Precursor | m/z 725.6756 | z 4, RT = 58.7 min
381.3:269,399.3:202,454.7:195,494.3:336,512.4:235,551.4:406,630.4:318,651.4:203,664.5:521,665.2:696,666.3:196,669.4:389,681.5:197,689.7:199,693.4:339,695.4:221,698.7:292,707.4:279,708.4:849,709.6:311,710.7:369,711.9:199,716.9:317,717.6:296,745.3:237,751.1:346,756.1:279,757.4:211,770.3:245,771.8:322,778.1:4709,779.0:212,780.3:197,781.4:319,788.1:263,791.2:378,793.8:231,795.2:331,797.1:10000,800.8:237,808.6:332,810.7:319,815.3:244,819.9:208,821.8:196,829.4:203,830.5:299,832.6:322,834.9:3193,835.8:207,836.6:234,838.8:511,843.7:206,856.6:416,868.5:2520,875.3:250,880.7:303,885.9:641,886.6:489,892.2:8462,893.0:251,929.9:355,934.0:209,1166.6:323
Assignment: IIATIGPSTQDYEVLKKLVLSGVSVIR
Conf.: secure
Formula: C132H227N33O39
Calculated monoisotopic mass: 2898.6794 Da
Precursor mass error: -2.1 ppm
Matched intensity: 66%
Bond coverage: 9 of 26
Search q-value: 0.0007
Protein match: Pyruvate kinase (pyk, Q4AAK7)
Taxon: Mesomycoplasma hyopneumoniae
Order not fixed by the main ion series: P7-E13, V14-V19, G22-R27
Fragment matches:
mz,ion
381.3,b4-18
399.3,b4
494.3,b5-18
512.4,b5
630.4,y6
717.6,y7
756.1,y14^2
778.1,y21^3
797.1,y22^3
830.5,y8
834.9,y23^3
868.5,y24^3
892.2,y25^3

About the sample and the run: The study's record names Mesomycoplasma hyopneumoniae J and Mesomycoplasma hyopneumoniae 7448. Experimental condition: strain: 7448; treatment: control (no stress). Digested with trypsin. Measured on LTQ Orbitrap Elite (CID). Fragment tolerance: 0.5 m/z.